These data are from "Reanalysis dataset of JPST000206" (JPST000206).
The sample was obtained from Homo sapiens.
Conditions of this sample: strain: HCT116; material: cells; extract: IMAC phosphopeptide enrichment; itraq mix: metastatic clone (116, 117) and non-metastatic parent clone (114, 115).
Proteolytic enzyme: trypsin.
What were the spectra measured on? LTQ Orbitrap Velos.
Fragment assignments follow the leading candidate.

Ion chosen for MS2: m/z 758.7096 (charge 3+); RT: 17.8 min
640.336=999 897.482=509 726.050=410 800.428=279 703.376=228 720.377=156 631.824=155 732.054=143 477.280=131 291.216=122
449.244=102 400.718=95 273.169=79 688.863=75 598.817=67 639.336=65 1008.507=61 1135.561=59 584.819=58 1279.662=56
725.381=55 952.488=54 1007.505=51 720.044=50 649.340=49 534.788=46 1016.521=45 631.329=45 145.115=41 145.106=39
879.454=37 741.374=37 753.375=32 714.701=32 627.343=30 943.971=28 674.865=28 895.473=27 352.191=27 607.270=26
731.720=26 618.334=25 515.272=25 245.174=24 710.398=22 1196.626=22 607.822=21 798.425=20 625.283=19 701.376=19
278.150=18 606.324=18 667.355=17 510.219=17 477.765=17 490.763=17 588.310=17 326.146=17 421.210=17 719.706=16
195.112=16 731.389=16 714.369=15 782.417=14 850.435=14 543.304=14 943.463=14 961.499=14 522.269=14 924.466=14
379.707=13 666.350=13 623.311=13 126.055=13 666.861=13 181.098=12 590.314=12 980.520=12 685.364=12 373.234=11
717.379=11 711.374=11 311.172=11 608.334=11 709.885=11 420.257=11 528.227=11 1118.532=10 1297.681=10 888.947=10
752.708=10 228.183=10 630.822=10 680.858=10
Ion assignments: 291.216 [y1] | 420.257 [y2] | 477.280 [y3] | 606.324 [y4] | 703.376 [y5] | 352.191 [y5++] | 800.428 [y6] | 400.718 [y6++] | 897.482 [y7] | 449.244 [y7++] | 273.169 [b1] | 515.272 [b4] | 379.707 [b6++] | 477.765 [b8++] | 534.788 [b9++] | 1196.626 [b10] | 598.817 [b10++] | 588.310 [y4-H2O] | 685.364 [y5-H2O] | 782.417 [y6-H2O] | 980.520 [y8-H3PO4] | 490.763 [y8-H3PO4++] | 952.488 [y17-H3PO4++] | 741.374 [b6-NH3] | 1279.662 [b11-H3PO4] | 640.336 [b11-H3PO4++] | 688.863 [b12-H3PO4++] | 850.435 [b15-H3PO4++] | 943.463 [b17-H3PO4++] | 245.174 [a1] | 373.234 [a3] | 726.050 [precursor-H3PO4+++] | 752.708 [precursor-H2O+++] | 195.112 [int PP] | 311.172 [int PVN] | 421.210 [int PPPE] | 510.219 [int PPEGE] | 607.270 [int PPPEGE] | 145.106 [whole tag] | 943.971 [b17-H3PO4++ isotope]
Candidates:
1. [iTRAQ4plex]-QGANSRPVNQT[Phospho]PPPEGEK[iTRAQ4plex] [0.99]
Monoisotopic mass: 2273.1045 Da
Precursor error: +1.1 ppm
Share of listed intensity explained: 68%
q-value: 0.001
Source protein: Tumor necrosis factor receptor superfamily member 16 (NGFR, P08138)
Species: Homo sapiens
Measured neutral mass: 2273.107 Da